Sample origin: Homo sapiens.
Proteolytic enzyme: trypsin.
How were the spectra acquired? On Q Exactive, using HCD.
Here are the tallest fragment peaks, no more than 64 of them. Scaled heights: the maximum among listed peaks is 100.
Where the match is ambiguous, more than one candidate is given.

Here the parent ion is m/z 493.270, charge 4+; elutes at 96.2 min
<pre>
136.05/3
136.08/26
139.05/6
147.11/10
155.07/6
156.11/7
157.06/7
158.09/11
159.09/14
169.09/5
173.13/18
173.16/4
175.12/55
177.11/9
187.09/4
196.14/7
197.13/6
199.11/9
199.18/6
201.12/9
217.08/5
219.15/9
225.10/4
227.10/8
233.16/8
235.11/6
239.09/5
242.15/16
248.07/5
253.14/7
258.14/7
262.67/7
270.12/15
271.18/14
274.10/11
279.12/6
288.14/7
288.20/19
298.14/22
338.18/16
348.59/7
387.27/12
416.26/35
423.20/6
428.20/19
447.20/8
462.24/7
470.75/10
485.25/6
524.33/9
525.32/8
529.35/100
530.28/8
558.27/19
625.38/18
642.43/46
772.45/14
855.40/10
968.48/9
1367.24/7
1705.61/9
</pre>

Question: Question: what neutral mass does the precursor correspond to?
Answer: Using (m/z − 1.00728) × 4, the mass is 1969.051 Da.

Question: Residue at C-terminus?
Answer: Arginine, symbol R.

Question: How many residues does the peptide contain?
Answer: Residues: 16.

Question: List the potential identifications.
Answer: YKEHPEALSC(cam)LLLQLR (confident)

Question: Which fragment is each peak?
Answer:
- 136.08: Y immonium
- 158.09: y1-NH3+
- 173.13: int(LS-CO)
- 175.12: y1+
- 199.11: int(PE-CO)
- 201.12: int(LS)
- 227.10: int(PE)
- 242.15: int(LQ)
- 248.07: int(SC(cam))
- 258.14: int(KE)
- 271.18: y2-NH3+
- 288.20: y2+
- 298.14: int(PEA)
- 416.26: y3+
- 428.20: b7++
- 529.35: y4+
- 558.27: b4+
- 642.43: y5+
- 855.40: b7+
- 968.48: b8+
Further peaks fit a co-eluting peptide: EWTDGLFTHVLR (3+), giving y3+ 387.27, y4+ 524.33, y5+ 625.38, y6+ 772.45